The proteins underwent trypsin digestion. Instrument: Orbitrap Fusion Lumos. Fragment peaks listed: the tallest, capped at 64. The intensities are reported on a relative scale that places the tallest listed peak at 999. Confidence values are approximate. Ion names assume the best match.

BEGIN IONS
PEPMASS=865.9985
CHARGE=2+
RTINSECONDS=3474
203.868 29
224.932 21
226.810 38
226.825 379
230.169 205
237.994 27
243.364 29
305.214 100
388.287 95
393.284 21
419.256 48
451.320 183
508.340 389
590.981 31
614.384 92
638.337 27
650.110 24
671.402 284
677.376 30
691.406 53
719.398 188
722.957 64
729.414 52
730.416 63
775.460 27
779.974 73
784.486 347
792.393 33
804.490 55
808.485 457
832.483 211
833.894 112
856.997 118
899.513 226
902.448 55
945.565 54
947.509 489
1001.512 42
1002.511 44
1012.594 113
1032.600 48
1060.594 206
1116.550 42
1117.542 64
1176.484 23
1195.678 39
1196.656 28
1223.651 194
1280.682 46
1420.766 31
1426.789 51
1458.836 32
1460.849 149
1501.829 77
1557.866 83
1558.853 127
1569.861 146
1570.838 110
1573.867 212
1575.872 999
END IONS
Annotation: 451.32 (y1) | 508.34 (y2) | 671.40 (y3) | 784.49 (y4) | 899.51 (y5) | 1012.59 (y6) | 722.96 (y7++) | 779.97 (y8++) | 808.49 (y9++) | 719.40 (b4) | 832.48 (b5) | 947.51 (b6) | 1060.59 (b7) | 1223.65 (b8) | 1280.68 (b9) | 691.41 (a4) | 804.49 (a5) | 1032.60 (a7) | 857.00 (parent-H2O++) | 775.46 (internal-NK[+304.2071]LD) | 305.21 (cleaved tag)
Putative peptide: DGNK[+304.2071]LDLYGK[+304.2071], 0.99
PTMs: a TMTpro tag on K4 and a TMTpro tag on K10; Molecular formula: C65[13C]14H129N15[15N]4O23; Theoretical neutral mass: 1729.9860 Da; Matched intensity: 51%; Backbone bonds with an ion: 9 of 9; Neutral mass: 1729.982 Da; Order taken from the database: none